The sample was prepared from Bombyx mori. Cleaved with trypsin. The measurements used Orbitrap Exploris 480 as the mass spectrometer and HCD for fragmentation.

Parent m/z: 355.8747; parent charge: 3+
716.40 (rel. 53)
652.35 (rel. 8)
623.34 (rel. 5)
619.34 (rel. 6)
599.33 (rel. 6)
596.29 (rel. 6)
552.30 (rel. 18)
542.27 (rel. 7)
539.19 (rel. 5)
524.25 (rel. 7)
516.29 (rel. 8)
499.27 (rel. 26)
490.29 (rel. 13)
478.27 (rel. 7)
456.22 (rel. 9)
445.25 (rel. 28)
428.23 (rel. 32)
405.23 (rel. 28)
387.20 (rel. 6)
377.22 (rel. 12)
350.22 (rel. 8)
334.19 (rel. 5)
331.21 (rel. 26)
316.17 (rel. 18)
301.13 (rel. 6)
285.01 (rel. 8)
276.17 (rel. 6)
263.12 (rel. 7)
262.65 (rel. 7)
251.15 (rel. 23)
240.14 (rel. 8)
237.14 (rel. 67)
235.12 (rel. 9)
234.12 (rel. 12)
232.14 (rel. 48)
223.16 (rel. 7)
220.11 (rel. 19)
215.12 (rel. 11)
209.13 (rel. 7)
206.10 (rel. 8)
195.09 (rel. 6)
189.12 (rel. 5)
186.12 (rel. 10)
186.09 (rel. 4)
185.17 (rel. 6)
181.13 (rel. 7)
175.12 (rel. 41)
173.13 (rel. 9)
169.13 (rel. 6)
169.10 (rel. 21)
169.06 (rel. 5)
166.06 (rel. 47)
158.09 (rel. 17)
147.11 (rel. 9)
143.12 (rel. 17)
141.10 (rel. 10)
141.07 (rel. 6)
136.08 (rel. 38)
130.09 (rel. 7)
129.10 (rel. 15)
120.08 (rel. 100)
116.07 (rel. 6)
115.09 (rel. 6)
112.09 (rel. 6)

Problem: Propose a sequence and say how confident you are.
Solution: {"VIHPELTTR": 0.90, "VHIPELTTR": 0.05}
Two adjacent residues could be the other way round.

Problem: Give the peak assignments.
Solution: 175.12 = y1, 276.17 = y2, 377.22 = y3, 490.29 = y4, 619.34 = y5, 716.40 = y6, 350.22 = b3, 158.09 = y1-NH3, 237.14 = y4-NH3++, 185.17 = a2, 112.09 = immonium R-NH3
Probable second peptide in the scan: VHPAFANVGR (3+), giving 232.14 = y2, 331.21 = y3, 334.19 = b3, 405.23 = b4, 445.25 = y4, 516.29 = y5, 552.30 = b5, 623.34 = b6